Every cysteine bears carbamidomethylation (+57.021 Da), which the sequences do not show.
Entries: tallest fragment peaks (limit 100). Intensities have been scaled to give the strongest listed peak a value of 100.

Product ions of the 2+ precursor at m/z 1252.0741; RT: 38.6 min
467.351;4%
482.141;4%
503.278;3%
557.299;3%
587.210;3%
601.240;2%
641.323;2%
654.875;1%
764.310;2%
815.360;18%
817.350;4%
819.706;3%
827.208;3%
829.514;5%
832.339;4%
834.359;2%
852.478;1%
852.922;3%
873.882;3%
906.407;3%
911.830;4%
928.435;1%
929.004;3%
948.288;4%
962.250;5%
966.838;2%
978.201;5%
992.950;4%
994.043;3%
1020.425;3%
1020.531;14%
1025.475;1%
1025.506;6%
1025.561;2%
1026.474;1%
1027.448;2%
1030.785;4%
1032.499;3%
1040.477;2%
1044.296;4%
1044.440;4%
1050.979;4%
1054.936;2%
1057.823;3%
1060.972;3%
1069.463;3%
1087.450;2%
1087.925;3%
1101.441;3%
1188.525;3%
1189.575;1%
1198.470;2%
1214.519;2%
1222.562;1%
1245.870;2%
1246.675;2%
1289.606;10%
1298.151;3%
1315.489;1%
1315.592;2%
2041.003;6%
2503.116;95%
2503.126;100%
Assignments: 2503.126 [parent+], 815.360 [y8+], 1289.606 [y12+], 1025.506 [y10+], 832.339 [b7+], 1044.440 [b9+], 1101.441 [b10+], 557.299 [b5+], 1214.519 [b11+], 1315.592 [b12+], 928.435 [y9+]
Best match: ILDTNCDPDGITYPIPGNDDAAR (0.90)
Molecular formula: C105H163N29O40S; Calculated mass: 2502.1333 Da; Share of listed intensity explained: 38%; Backbone bonds with an ion: 9 of 22; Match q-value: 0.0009; From protein: Small ribosomal subunit protein uS2 (rpsB, B8GWS3); Observed mass: 2502.134 Da; Termini: one end was not made by the enzyme; Order not shown by the fragments: I1-N5, C6-D7, P8-D9, P16-R23

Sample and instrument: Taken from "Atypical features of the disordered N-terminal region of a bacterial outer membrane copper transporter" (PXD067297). Species sampled: Caulobacter vibrioides NA1000. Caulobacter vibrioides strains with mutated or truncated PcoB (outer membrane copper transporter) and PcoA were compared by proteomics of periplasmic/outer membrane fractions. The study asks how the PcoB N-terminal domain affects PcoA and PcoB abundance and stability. Experimental condition: strain: NA1000; medium: PYE. The digesting enzyme was trypsin. Measured on timsTOF Pro.